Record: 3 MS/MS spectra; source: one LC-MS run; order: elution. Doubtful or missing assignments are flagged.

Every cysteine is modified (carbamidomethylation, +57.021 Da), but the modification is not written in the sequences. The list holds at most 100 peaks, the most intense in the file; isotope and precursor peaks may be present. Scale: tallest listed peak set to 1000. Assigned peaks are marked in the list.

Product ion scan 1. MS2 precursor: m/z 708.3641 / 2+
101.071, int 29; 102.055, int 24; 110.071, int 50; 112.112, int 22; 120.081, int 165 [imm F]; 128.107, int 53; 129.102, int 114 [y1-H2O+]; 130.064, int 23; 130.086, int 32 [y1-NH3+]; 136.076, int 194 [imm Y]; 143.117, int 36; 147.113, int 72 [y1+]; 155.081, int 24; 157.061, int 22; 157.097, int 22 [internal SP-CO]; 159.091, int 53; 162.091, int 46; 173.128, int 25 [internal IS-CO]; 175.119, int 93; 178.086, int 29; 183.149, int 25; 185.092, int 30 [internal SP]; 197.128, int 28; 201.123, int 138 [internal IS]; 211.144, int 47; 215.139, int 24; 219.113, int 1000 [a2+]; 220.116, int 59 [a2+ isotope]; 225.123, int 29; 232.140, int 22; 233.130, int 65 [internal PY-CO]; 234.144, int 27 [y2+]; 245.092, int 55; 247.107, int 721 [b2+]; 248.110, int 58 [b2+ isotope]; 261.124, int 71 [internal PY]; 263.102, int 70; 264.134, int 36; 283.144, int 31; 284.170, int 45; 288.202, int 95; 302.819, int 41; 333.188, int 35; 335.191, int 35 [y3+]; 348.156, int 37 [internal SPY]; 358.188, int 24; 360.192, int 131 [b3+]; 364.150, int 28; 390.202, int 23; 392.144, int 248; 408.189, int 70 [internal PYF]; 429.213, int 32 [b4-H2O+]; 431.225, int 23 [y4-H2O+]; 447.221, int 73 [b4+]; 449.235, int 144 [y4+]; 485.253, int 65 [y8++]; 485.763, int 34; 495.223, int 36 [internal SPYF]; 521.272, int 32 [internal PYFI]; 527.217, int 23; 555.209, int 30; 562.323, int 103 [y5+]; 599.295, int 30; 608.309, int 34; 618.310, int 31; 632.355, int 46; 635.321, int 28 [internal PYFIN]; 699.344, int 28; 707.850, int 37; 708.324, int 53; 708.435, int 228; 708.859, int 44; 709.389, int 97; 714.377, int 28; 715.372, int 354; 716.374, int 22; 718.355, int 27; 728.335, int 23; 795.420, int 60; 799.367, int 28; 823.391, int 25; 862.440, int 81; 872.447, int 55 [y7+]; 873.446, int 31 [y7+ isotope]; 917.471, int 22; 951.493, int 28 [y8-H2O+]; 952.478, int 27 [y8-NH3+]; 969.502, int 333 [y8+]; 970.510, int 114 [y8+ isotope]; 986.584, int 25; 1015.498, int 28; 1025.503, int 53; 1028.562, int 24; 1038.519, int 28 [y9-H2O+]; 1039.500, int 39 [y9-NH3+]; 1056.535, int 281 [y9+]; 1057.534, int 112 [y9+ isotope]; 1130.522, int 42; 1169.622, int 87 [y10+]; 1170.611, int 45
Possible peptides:
1) (+26.02)-GYISPYFINTSK - 85%
2) another sequence or form - 15%
Modifications: an acetaldehyde adduct on the N-terminus
Mass error: +0.3 ppm
Share of listed intensity explained: 61%
Backbone bonds with an ion: 9 of 11
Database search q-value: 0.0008
Protein match: 60 kDa heat shock protein, mitochondrial (Hspd1, P63038)
Residues: 222-233
Order not shown by the fragments: G1-Y2, Y6-F7

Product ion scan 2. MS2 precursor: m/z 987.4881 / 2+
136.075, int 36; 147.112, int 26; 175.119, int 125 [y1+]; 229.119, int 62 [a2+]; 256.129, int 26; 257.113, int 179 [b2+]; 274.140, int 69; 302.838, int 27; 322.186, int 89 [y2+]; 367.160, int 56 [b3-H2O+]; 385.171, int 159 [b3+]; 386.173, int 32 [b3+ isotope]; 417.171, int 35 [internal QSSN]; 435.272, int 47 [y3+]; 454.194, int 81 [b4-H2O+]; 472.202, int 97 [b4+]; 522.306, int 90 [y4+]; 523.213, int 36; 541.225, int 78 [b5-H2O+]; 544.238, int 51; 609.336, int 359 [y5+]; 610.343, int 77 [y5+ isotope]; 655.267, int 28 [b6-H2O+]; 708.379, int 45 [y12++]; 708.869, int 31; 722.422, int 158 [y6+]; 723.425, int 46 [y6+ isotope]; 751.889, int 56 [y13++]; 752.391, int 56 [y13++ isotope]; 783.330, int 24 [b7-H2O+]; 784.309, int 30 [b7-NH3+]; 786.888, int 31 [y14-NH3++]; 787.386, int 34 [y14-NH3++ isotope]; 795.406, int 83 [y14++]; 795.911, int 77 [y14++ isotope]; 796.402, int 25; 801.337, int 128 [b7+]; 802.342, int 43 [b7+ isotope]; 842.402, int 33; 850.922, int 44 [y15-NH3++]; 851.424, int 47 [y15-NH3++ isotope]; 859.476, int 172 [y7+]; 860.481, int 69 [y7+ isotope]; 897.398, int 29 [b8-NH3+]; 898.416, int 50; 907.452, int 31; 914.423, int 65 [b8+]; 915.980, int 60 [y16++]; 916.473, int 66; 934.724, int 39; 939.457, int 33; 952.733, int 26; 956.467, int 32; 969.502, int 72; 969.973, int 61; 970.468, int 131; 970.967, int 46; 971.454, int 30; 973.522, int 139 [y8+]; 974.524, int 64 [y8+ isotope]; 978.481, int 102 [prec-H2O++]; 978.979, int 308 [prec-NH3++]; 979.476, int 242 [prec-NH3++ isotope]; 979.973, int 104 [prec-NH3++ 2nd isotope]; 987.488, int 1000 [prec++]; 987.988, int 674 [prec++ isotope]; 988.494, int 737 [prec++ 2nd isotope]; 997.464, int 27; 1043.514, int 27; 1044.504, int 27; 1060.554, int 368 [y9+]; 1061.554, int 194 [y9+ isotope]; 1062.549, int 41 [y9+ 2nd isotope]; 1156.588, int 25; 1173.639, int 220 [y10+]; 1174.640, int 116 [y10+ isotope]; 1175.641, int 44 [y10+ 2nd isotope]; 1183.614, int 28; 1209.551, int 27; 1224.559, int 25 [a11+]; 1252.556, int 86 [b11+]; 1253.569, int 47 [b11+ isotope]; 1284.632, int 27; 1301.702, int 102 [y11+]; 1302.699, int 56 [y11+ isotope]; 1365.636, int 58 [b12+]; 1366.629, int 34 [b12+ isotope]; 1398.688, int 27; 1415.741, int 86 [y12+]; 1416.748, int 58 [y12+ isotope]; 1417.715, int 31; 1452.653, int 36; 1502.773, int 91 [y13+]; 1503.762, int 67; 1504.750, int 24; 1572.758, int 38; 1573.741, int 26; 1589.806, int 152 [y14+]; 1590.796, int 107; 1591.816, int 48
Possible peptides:
1) (+27.99)-DLQSSNQLSNHISSLFR - 65%
2) another sequence or form - 35%

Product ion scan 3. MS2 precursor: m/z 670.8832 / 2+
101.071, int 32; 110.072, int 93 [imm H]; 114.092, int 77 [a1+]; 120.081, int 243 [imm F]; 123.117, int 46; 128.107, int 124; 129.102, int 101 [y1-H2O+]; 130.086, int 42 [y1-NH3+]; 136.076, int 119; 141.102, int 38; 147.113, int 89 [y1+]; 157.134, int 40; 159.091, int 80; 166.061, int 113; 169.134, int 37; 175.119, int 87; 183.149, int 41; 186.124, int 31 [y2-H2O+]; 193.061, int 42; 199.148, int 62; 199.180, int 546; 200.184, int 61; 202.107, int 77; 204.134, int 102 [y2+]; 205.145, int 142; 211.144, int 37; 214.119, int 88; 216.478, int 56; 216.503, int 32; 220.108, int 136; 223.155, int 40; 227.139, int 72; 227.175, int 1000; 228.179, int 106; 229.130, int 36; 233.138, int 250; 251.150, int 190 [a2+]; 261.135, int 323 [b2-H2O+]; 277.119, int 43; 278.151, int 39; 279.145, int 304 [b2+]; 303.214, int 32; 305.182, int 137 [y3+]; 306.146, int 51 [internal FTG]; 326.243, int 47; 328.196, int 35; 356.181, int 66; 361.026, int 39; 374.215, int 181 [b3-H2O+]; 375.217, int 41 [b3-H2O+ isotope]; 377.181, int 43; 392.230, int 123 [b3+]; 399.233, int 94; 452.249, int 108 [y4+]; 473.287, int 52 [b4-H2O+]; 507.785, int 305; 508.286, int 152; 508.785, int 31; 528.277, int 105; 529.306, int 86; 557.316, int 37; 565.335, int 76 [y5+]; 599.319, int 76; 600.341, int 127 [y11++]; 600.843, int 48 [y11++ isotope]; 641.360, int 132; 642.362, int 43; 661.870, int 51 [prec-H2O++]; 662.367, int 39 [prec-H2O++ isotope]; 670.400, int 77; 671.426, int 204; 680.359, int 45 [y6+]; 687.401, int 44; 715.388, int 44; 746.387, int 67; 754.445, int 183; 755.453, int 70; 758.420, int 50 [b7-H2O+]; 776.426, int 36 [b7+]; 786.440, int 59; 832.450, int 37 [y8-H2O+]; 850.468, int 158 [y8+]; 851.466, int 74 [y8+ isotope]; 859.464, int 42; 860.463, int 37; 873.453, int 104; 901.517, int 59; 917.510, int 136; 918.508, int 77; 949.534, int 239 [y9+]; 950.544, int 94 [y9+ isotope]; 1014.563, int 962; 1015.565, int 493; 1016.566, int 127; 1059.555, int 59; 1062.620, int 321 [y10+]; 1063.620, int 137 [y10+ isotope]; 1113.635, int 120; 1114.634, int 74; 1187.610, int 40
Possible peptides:
1) (+42.01)-VHLVGIDIFTGK - 85%
2) another sequence or form - 15%
Modifications: acetylation on the N-terminus
Mass error: +1.4 ppm
Share of listed intensity explained: 32%
Backbone bonds with an ion: 10 of 11
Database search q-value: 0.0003
Order not shown by the fragments: G5-I6

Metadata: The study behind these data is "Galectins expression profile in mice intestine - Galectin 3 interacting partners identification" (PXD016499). organism=Mus musculus. Sample conditions: strain: C57BL/6; material: jejunum enterocytes. Peptides were generated by digestion with trypsin. Fragmentation mode: HCD.